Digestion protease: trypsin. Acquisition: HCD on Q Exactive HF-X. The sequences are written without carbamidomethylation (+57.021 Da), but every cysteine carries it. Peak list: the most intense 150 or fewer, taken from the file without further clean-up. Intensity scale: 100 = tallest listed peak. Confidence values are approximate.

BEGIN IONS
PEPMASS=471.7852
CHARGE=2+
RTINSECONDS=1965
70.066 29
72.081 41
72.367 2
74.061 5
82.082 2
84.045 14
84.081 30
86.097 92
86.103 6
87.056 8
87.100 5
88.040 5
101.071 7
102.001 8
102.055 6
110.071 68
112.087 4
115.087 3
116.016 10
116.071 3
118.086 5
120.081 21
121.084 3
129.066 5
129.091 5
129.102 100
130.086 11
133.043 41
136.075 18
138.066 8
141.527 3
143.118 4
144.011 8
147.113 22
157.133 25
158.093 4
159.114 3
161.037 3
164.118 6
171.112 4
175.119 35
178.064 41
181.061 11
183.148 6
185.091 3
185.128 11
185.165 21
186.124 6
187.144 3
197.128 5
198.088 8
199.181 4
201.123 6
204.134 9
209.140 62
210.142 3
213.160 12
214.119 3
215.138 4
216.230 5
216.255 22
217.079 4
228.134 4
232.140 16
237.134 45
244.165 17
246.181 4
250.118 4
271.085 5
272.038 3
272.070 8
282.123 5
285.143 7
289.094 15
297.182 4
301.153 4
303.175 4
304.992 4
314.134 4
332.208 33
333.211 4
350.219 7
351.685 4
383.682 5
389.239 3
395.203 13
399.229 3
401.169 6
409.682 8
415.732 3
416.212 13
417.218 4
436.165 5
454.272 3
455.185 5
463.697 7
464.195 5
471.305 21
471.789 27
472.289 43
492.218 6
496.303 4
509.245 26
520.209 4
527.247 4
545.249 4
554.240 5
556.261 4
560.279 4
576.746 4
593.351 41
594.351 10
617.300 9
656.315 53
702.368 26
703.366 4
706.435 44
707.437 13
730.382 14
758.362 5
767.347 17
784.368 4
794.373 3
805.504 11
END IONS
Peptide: HVLPHLAR
Conf.: near certain, 98%
Mods: none
Molecular formula: C43H71N15O9
Mass error: -0.1 ppm
Bonds covered: 5 of 7
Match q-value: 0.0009
Observed mass: 941.556 Da
Peak identities: y1 175.119 | y4 496.303 | y5 593.351 | y5^2 297.182 | y6 706.435 | y7 805.504 | b2 237.134 | b3 350.219 | y1-17 158.093 | b3-18 332.208 | a2 209.140 | immonium P 70.066 | immonium V 72.081 | immonium L/I 86.097 | immonium H 110.071 | immonium R-17 112.087 | immonium L/I iso1 87.100 | a2 iso1 210.142 | b3-18 iso1 333.211 | y5 iso1 594.351 | y6 iso1 707.437